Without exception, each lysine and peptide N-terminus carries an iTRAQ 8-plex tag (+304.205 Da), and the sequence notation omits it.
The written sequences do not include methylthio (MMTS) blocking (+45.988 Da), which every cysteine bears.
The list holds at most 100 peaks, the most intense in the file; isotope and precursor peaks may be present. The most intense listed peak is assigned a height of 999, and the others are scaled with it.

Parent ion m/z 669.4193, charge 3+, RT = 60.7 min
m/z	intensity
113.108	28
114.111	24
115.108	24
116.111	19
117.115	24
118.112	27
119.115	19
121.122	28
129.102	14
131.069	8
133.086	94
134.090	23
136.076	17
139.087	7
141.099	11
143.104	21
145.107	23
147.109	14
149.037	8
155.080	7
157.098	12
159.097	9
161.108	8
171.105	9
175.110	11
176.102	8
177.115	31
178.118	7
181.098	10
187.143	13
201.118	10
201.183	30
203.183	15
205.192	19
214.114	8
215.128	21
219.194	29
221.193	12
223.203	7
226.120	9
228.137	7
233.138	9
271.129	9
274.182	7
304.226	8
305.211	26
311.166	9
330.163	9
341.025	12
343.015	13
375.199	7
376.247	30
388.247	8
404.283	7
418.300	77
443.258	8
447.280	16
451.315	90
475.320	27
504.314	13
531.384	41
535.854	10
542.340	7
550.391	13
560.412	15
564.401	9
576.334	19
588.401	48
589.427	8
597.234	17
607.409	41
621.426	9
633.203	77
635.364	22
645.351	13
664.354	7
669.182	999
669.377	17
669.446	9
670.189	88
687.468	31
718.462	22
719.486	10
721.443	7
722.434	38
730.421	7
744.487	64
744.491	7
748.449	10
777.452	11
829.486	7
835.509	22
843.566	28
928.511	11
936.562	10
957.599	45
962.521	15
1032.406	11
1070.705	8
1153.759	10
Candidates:
#1 LGLVGVNLTLDGVK (99%)
Mods: only the fixed ones
Chemical formula: C77[13C]14H160N22[15N]2O25
Intensity explained: 25%
Backbone bonds with an ion: 13 of 13
Protein: ATP-citrate synthase (ACLY, P53396)
Observed mass: 2005.236 Da
What each peak is:
113.108 reporter ion
114.111 reporter ion
115.108 reporter ion
116.111 reporter ion
117.115 reporter ion
118.112 reporter ion
119.115 reporter ion
121.122 reporter ion
305.211 tag ion
330.163 internal TLD
418.300 b(1)
451.315 y(1)
475.320 b(2)
550.391 y(2)
560.412 a(3)
588.401 b(3)
607.409 y(3)
687.468 b(4)
722.434 y(4)
744.491 b(5)
835.509 y(5)
843.566 b(6)
936.562 y(6)
957.599 b(7)
1070.705 b(8)

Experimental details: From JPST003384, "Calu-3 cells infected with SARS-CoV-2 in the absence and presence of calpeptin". The sample material stems from Homo sapiens. The sample: strain: Calu-3; material: cells. Protein cleavage by trypsin. Measured on TripleTOF 5600.